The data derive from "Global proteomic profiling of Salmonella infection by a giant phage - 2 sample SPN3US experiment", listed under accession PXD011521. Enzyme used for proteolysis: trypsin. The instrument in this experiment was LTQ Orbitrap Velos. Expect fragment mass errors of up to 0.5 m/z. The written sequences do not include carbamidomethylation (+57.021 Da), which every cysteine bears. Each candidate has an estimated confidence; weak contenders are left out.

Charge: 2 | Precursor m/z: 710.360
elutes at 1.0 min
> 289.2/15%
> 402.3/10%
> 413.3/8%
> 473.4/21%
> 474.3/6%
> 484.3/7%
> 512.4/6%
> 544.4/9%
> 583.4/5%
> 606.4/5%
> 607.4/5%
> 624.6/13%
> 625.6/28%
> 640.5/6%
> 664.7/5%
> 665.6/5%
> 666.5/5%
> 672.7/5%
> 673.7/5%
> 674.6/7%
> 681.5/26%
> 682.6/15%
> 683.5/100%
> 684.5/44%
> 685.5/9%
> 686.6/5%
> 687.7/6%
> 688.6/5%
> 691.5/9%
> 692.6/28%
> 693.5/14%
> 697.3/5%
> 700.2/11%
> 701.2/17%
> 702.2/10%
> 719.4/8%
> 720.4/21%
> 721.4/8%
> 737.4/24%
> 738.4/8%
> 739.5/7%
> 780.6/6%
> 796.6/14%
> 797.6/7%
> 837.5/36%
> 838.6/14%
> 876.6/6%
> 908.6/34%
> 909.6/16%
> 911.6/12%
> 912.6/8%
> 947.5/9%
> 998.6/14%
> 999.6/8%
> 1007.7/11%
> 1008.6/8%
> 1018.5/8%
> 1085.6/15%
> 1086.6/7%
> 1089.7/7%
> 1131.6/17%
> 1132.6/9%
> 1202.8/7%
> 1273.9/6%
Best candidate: GNYSSDLPIAINR (prob. 0.99)
PTMs: none | Monoisotopic mass: 1418.7154 Da | Share of listed intensity explained: 50% | Cleavages seen: 8 of 12 | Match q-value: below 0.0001 | Neutral mass: 1418.705 Da
Assigned peaks: 683.5: y6; 684.5: y6+i; 737.4: b7; 720.4: b7-NH3; 473.4: y4; 701.2: precursor-H2O²⁺; 1131.6: b11; 1085.6: y10; 289.2: y2; 796.6: y7; 998.6: y9; 911.6: y8; 402.3: y3; 947.5: b9; 1132.6: b11+i; 1018.5: b10; 738.4: b7+i; 912.6: y8+i; 999.6: y9+i; 719.4: b7-H2O; 721.4: b7-NH3+i; 1086.6: y10+i; 797.6: y7+i; 474.3: y4+i; 666.5: y6-NH3